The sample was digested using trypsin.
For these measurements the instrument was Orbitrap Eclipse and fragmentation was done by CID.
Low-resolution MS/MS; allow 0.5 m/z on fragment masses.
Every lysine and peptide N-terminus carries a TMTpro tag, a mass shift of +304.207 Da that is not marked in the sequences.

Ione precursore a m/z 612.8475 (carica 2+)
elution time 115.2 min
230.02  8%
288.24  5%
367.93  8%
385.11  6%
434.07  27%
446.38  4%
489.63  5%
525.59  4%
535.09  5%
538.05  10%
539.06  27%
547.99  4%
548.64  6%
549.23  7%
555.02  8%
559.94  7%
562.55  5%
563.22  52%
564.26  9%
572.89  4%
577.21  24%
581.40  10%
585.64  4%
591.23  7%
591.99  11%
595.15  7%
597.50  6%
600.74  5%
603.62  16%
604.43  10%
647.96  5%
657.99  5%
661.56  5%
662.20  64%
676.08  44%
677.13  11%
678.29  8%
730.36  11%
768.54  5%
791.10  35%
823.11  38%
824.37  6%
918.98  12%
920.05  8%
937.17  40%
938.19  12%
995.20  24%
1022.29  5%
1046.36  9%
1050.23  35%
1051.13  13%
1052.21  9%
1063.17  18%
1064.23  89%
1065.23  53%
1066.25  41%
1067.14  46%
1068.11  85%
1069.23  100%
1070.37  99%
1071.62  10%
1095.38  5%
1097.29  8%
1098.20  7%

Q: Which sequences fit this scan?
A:
- EELFNLR (98%)

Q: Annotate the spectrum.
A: 434.07 is b1, 535.09 is a2, 563.22 is b2, 564.26 is b2 isotope, 603.62 is prec-H2O++, 647.96 is a3, 657.99 is b3-H2O, 662.20 is y5, 676.08 is b3, 677.13 is b3 isotope, 791.10 is y6, 823.11 is b4, 937.17 is b5, 938.19 is b5 isotope, 1022.29 is a6, 1050.23 is b6, 1051.13 is b6 isotope

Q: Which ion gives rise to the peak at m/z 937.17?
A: The peak at m/z 937.17 belongs to b5, i.e. the first 5 residues (EELFN), charge 1+.

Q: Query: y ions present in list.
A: y5 and y6.

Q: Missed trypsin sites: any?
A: None were missed.

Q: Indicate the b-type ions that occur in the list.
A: b1, b2, b3, b4, b5 and b6.